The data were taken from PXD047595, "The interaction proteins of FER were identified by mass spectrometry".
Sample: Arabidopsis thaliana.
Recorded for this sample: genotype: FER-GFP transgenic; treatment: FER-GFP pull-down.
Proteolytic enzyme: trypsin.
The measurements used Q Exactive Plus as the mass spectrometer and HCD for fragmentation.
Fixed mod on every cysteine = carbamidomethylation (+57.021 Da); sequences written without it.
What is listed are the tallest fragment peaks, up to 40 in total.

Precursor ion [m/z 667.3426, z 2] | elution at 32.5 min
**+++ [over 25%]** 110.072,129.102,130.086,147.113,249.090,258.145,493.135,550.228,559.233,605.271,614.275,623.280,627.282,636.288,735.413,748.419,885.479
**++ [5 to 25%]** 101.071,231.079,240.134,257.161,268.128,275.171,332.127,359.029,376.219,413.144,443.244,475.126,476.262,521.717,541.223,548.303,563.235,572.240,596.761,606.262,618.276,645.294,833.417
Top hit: M(+15.99)TTVHSITATQK
Reliability: 99%
PTMs: oxidation on M1 | Monoisotopic mass: 1332.6708 Da | Precursor error: -0.1 ppm | Bonds covered: 7 of 11 | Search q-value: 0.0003 | Order not shown by the fragments: M1-T2, T3-V4, S6-I7, T8-A9
Peak annotations: immonium Q = 101.071 | immonium H = 110.072 | y1-H2O = 129.102 | y1-NH3 = 130.086 | y1 = 147.113 | b2-H2O = 231.079 | b2 = 249.090 | y2-H2O = 257.161 | y2-NH3 = 258.145 | y2 = 275.171 | b3-H2O = 332.127 | y3 = 376.219 | y8(2+) = 443.244 | y5 = 548.303 | y7 = 748.419 | y8 = 885.479